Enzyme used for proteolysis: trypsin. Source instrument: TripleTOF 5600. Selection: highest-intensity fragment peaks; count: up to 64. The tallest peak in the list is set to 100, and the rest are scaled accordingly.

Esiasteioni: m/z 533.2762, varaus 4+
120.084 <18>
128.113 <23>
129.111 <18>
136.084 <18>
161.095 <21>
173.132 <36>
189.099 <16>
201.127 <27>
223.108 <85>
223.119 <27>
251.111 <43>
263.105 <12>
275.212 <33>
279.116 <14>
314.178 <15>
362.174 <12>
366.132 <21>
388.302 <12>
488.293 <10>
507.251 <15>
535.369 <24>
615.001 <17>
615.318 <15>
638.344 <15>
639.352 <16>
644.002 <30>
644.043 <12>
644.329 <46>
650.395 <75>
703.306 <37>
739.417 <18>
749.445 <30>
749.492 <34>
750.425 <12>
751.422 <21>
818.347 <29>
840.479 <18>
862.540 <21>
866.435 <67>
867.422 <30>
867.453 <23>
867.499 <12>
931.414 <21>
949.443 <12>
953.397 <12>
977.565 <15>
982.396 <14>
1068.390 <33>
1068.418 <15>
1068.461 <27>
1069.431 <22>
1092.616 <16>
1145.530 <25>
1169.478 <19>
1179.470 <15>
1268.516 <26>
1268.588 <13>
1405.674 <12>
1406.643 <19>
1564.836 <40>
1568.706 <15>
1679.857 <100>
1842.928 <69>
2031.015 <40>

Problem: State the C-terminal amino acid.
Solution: The residue is lysine (K).

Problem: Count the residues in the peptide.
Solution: Its length is 19 residues.

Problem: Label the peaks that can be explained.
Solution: y15 (1679.857) | int. SY-CO (223.108) | y5 (650.395) | y16 (1842.928) | b8 (866.435) | y17^3 iso1 (644.329) | int. SY (251.111) | y14 (1564.836) | y18 (2031.015) | a2 (173.132) | y2 (275.212) | y6 (749.445) | y17^3 (644.002) | b2 (201.127) | b12 (1268.516) | y4 (535.369) | b8 iso1 (867.453) | int. SYD (366.132) | y7 (862.540) | immonium F (120.084) | y13^2 (739.417) | y15^2 (840.479) | y16^3 (615.001) | y9 (1092.616) | y8 (977.565) | int. VDF (362.174) | b9-H2O (949.443) | int. DF (263.105) | y3 (388.302)

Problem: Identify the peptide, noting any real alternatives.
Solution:
* VTSYDSGRTADDIVDFIKK	near certain, 99%